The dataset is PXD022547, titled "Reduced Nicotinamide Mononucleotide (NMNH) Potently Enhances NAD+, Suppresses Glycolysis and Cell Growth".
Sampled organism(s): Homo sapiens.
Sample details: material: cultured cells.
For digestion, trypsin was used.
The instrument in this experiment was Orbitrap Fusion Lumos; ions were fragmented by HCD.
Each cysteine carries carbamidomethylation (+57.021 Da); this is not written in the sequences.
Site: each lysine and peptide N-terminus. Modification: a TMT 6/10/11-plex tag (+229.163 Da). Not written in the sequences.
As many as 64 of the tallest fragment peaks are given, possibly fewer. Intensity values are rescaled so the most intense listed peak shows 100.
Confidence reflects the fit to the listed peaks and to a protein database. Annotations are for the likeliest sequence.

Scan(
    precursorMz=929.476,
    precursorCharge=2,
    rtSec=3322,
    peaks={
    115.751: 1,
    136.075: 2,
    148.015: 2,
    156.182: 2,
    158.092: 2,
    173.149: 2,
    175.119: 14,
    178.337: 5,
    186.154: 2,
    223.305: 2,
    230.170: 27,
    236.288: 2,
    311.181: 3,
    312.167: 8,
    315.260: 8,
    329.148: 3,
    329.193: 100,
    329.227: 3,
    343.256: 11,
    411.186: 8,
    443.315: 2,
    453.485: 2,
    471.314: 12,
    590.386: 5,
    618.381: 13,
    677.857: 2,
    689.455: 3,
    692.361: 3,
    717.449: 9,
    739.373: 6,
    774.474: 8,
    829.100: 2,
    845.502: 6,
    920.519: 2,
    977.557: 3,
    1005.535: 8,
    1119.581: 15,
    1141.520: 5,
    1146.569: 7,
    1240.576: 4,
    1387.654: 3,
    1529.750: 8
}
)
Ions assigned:
175.12: y1 +R
329.19: y3 +PG
739.37: y7
1240.58: y12
1387.65: y13 +F
343.26: b1 +I
471.31: b2 +Q
618.38: b3 +F
717.45: b4 +V
774.47: b5 +G
845.50: b6 +A
1005.54: b7 +C
1119.58: b8 +N
1529.75: b12
158.09: y1-NH3
311.18: y3-H2O
312.17: y3-NH3
315.26: a1
443.32: a2
590.39: a3
689.46: a4
411.19: internal-PPTD
230.17: whole tag
Candidate: IQFVGACNPPTDPGR
Confidence: 99%
Mods: only the fixed ones
Backbone bonds with an ion: 10 of 14
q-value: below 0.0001
Taxon: Homo sapiens
Order not shown by the fragments: P9-D12, P13-G14